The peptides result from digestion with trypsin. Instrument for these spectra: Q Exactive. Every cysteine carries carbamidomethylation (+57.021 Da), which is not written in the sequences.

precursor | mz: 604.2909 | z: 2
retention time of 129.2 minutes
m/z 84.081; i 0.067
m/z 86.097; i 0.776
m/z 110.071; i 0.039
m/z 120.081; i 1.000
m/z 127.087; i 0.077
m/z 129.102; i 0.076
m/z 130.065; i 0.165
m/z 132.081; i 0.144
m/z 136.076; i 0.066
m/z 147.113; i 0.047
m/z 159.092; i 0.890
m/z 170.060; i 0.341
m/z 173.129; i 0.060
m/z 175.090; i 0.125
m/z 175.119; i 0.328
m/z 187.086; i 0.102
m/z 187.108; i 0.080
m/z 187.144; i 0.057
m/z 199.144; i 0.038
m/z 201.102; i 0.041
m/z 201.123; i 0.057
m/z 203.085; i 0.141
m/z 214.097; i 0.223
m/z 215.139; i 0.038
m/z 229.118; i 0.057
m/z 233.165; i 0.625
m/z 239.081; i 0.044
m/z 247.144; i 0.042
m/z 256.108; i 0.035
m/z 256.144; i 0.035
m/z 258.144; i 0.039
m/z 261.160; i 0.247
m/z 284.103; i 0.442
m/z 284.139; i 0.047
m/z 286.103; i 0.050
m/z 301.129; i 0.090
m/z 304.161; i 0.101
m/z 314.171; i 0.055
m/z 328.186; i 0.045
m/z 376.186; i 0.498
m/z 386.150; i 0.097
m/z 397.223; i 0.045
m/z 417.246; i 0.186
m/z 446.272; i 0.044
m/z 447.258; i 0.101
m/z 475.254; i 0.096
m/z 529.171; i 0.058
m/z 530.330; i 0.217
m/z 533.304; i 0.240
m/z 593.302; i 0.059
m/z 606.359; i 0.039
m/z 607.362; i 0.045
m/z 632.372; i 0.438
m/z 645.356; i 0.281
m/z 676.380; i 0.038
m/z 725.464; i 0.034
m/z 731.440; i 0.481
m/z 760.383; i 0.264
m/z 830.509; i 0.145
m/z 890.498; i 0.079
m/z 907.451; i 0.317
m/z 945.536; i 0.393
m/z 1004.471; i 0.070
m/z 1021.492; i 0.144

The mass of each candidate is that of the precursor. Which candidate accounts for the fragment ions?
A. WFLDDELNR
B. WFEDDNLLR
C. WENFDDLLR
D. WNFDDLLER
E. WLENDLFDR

D; WNFDDLLER. b and y ions matched: 2 for A, 2 for B, 2 for C, 9 for D and 2 for E.

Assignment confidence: 99%
Fragment ions: 175.12 is y_1, 304.16 is y_2, 417.25 is y_3, 530.33 is y_4, 645.36 is y_5, 760.38 is y_6, 907.45 is y_7, 1021.49 is y_8, 301.13 is b_2, 1004.47 is y_8-NH3, 284.10 is b_2-NH3, 201.12 is int DL-CO, 229.12 is int DL, 86.10 is immonium L/I, 120.08 is immonium F, 159.09 is immonium W
Apparently also in the isolation window: FLDVVVSALSR (2+), giving 261.16 is b_2, 376.19 is b_3, 446.27 is y_4, 475.25 is b_4, 533.30 is y_5, 632.37 is y_6, 731.44 is y_7, 830.51 is y_8, 945.54 is y_9